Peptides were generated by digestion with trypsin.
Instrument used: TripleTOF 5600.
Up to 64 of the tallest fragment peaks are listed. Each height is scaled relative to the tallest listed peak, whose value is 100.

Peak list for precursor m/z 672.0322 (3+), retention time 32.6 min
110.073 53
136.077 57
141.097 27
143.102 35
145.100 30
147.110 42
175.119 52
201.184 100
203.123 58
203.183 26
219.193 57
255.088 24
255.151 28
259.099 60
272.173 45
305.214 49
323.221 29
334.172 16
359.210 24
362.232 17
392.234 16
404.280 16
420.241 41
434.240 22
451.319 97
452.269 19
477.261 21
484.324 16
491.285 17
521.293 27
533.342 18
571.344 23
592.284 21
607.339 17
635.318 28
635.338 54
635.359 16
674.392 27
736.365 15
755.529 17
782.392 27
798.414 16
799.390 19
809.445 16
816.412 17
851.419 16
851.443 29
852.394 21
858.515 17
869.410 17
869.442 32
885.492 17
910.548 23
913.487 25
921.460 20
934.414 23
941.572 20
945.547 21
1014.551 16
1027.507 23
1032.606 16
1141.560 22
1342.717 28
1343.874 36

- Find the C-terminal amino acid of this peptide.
  That is arginine (R).

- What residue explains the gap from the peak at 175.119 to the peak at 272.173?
  A gap of 97.054 fits proline (P), residue mass 97.053.

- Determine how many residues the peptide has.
  16 amino acid residues.

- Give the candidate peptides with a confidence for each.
  [iTRAQ8plex]-SENFSLSSSVTSIVPR
Confidence: 99%

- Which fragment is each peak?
  175.12,y1+ +R
272.17,y2+ +P
484.32,y4+ +IV
858.52,y8+
945.55,y9+ +S
521.29,b2+ +[iTRAQ8plex]-SE
635.34,b3+ +N
869.44,b5+ +FS
255.15,y2-NH3+
607.34,a3+
305.21,cleaved tag

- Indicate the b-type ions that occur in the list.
  b2, b3 and b5.

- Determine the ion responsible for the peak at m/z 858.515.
  Peak m/z 858.515 -> y8+: the last 8 residues (SVTSIVPR), charge 1+.

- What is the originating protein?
  Nuclear pore complex protein (Ahy_A09g042844, A0A445BGY9), residues 281 to 296 (other genes whose proteins hold it: 2).